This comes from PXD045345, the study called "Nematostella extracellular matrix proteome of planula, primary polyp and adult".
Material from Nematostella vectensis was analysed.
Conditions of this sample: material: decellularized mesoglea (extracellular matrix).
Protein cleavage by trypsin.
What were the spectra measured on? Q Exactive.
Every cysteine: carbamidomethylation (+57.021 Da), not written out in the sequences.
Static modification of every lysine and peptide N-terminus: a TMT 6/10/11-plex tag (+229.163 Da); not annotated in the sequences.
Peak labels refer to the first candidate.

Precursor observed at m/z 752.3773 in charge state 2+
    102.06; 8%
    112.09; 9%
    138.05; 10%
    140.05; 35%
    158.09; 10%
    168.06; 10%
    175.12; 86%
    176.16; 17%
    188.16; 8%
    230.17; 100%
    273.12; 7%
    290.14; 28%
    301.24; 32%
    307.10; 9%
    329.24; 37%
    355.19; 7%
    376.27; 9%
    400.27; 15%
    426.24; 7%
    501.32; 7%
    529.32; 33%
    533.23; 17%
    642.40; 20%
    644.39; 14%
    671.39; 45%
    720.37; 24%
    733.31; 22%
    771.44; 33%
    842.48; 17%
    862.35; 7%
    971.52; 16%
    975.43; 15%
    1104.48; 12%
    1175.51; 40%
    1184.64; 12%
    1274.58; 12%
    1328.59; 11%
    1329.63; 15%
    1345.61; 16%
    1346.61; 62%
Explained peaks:
* 175.12 = y1
* 290.14 = y2
* 533.23 = y4
* 733.31 = y6
* 862.35 = y7
* 975.43 = y8
* 1104.48 = y9
* 1175.51 = y10
* 329.24 = b1
* 400.27 = b2
* 529.32 = b3
* 642.40 = b4
* 771.44 = b5
* 842.48 = b6
* 971.52 = b7
* 1329.63 = b10
* 158.09 = y1-NH3
* 273.12 = y2-NH3
* 301.24 = a1
* 501.32 = a3
* 102.06 = imm. E
* 112.09 = imm. R-NH3
* 230.17 = whole tag
Leading candidate: VAEIEAENEDR
Chance of being right: 99%
Calculated monoisotopic mass: 1502.7416 Da
Intensity explained: 66%
Bond coverage: 9 of 10
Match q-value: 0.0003
Protein match: K Homology domain-containing protein (NEMVEDRAFT_v1g211503, A7SFJ6)
Neutral mass: 1502.740 Da
Order not fixed by the main ion series: N8-E9